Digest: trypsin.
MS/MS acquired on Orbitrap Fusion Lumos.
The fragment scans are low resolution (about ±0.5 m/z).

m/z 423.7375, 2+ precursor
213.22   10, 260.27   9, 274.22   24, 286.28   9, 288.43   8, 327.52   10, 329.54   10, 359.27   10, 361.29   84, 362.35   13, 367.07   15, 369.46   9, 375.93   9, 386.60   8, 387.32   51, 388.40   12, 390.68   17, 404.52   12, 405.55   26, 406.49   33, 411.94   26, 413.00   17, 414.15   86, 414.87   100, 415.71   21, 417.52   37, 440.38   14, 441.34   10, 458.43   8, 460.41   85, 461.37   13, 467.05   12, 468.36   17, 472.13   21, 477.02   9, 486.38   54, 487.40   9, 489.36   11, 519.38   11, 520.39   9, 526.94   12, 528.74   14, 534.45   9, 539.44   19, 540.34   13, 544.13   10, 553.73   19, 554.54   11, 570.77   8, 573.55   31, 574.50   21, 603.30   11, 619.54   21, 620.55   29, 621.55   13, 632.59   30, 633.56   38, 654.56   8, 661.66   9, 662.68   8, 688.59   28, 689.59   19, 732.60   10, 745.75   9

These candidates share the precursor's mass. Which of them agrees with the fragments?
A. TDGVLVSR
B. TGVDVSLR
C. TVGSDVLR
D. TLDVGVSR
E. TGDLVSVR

Candidate E.

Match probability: 99%
Identified fragments:
| m/z | ion |
|---|---|
| 274.22 | b3 or y2 |
| 361.29 | y3 |
| 362.35 | y3 isotope |
| 387.32 | b4 |
| 388.40 | b4 isotope |
| 414.87 | parent-H2O++ |
| 458.43 | a5 |
| 460.41 | y4 |
| 461.37 | y4 isotope |
| 468.36 | b5-H2O |
| 486.38 | b5 |
| 487.40 | b5 isotope |
| 573.55 | y5 |
| 654.56 | b7-H2O |
| 688.59 | y6 |